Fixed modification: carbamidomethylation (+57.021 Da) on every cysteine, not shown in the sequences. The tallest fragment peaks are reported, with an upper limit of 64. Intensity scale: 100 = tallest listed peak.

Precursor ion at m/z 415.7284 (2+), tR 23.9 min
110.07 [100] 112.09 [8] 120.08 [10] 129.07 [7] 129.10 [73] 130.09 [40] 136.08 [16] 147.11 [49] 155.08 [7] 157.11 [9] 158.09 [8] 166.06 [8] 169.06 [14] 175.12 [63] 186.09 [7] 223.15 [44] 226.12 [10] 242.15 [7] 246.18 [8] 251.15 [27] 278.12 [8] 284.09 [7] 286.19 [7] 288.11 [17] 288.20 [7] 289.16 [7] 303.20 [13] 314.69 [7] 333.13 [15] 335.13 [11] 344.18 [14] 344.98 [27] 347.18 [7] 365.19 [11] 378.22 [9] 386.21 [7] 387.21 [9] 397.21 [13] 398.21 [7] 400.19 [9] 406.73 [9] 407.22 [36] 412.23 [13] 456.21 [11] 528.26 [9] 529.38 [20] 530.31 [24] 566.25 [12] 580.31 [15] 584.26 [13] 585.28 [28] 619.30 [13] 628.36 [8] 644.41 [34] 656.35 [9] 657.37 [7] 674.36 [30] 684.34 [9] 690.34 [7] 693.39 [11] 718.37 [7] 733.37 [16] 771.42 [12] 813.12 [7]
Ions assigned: 110.07 [immonium H] | 129.10 [y1-H2O] | 130.09 [y1-NH3] | 136.08 [immonium Y] | 147.11 [y1] | 223.15 [a2] | 246.18 [y2] | 251.15 [b2] | 303.20 [y3] | 335.13 [NYG internal] | 347.18 [b3-H2O] | 365.19 [b3] | 406.73 [prec-H2O 2+] | 528.26 [b4] | 580.31 [y5] | 585.28 [b5] | 656.35 [a6] | 684.34 [b6] | 693.39 [y6]
Sequence: HINYGVK - confident
Mods: none; Calculated monoisotopic mass: 829.4446 Da; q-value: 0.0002; Species: Homo sapiens; Measured neutral mass: 829.442 Da; Peptide ends: one end was not made by the enzyme

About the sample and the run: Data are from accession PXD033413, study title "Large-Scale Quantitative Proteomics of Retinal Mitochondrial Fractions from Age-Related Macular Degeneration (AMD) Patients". The sample was prepared from Homo sapiens. Conditions of this sample: material: retinal pigment epithelium, organelle-enriched fraction; clinical group: early AMD (Minnesota Grading System stage 2). The protease here was trypsin. MS instrument: Orbitrap Fusion Lumos.